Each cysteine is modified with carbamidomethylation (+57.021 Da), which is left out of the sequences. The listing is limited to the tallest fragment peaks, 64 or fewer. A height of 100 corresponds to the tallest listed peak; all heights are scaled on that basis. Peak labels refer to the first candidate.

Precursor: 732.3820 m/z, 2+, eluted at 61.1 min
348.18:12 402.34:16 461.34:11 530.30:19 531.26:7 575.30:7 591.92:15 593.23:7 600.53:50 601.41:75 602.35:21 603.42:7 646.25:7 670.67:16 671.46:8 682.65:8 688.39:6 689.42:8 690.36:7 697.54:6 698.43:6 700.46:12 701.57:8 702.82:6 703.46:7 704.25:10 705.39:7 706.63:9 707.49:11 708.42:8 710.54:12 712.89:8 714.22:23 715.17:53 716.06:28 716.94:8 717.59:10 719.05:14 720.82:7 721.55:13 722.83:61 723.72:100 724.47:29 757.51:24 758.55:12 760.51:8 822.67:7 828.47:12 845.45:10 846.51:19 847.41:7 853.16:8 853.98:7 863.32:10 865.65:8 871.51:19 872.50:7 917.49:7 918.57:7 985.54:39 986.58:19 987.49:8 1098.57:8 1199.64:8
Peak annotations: {"402.34": "y3", "530.30": "y4", "601.41": "y5", "700.46": "y6", "757.51": "y7", "871.51": "y8", "985.54": "y9", "1098.57": "y10", "1199.64": "y11", "600.53": "y11++", "593.23": "b5", "707.49": "b6", "348.18": "b3-H2O", "461.34": "b4-H2O", "575.30": "b5-H2O", "689.42": "b6-H2O", "845.45": "b8-H2O", "846.51": "b8-NH3", "917.49": "b9-NH3", "723.72": "precursor-H2O++", "531.26": "y4 isotope", "602.35": "y5 isotope", "758.55": "y7 isotope", "847.41": "b8-NH3 isotope", "872.50": "y8 isotope", "986.58": "y9 isotope"}
Rank 1: TYTINNGVAQNLR
Est. probability: 99%
Other contenders: -
Explained intensity: 53% | Cleavages seen: 9 of 12 | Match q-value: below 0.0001 | Measured neutral mass: 1462.749 Da

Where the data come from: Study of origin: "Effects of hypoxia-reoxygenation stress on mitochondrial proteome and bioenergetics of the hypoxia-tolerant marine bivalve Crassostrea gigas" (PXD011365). The sample derives from Magallana gigas. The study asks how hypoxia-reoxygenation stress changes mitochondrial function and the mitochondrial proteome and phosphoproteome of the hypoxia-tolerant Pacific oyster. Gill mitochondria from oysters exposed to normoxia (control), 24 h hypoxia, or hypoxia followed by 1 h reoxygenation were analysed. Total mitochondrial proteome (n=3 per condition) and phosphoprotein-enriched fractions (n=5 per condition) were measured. Conditions of this sample: material: gill mitochondria; extract: phosphoprotein-enriched mitochondrial proteins. Proteolysis: trypsin. Fragmentation mode: CID. Fragments were measured at unit resolution, so match them within 0.5 m/z.